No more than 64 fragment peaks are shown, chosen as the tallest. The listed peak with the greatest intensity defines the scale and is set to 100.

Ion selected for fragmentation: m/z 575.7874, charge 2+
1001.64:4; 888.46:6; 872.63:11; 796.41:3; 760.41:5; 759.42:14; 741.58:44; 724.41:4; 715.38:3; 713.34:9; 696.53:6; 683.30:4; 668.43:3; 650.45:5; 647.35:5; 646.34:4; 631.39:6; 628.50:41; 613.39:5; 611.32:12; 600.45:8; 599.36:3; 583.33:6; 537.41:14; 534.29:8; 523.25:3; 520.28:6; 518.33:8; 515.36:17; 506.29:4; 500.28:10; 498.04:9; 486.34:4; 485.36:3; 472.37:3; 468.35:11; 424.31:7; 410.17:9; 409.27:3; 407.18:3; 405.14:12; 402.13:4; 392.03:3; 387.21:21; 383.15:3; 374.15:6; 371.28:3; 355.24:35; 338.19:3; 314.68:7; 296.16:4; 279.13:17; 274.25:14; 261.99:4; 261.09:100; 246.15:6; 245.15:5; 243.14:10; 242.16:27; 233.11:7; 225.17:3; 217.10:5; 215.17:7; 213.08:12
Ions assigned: y2 = 279.13, y3 = 410.17, y4 = 523.25, y5 = 683.30, y6 = 796.41, b2 = 242.16, b3 = 355.24, b4 = 468.35, b5 = 628.50, b6 = 741.58, b7 = 872.63, b8 = 1001.64, y2-H2O = 261.09, b2-NH3 = 225.17, b3-NH3 = 338.19, b5-NH3 = 611.32, b6-NH3 = 724.41
What it could be:
1) IQLLC(+57.02)LMEM: 99%
Modified residues: carbamidomethylation on C5
Elemental formula: C49H87N11O14S3
Calculated monoisotopic mass: 1149.5596 Da
Bond coverage: 7 of 8
Source protein: 26S proteasome non-ATPase regulatory subunit 13 (Psmd13, Q9WVJ2)
Peptide ends: one end was not made by the enzyme
Order taken from the database: I1-Q2

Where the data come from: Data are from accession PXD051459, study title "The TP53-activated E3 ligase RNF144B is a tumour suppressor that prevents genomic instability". The sample originates from Mus musculus. Recorded for this sample: material: oncogene-expressing (E1A, HRas G12V) mouse embryonic fibroblasts; genotype: control shRNA (Renilla); medium: DMEM with 10% FBS. enzyme=trypsin. MS instrument: Orbitrap Eclipse | fragmentation: HCD. Expect fragment mass errors of up to 0.5 m/z.